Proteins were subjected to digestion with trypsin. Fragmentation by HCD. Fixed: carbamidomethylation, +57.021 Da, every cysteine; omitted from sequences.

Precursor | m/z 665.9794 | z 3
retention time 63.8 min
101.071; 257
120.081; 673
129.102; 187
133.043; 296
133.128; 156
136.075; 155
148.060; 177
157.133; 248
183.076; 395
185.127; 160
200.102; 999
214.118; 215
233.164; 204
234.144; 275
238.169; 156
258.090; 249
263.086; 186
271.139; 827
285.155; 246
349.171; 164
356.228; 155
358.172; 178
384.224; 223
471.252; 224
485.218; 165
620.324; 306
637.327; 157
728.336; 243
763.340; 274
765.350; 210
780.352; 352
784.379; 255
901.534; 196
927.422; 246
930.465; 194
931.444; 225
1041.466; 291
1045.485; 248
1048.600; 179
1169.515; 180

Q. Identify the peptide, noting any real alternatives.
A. {"AQAISPCVQNFCSALDSK": "confident, 99%"}

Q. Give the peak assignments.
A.
imm. Q	101.071
imm. F	120.081
y(1)-H2O	129.102
imm. C(cam)	133.043
int(AI-CO)	157.133
b(2)-NH3	183.076
int(AI)	185.127
b(2)	200.102
y(2)	234.144
int(PC)	258.090
b(3)	271.139
y(3)	349.171
a(4)	356.228
b(4)	384.224
b(5)	471.252
int(PCVQ)	485.218
y(6)	620.324
b(7)	728.336
y(13) 2+	763.340
y(7)	780.352
y(8)	927.422
y(9)	1041.466
y(10)	1169.515

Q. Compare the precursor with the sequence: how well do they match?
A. The expected m/z is 665.9803, making the error -1.3 ppm.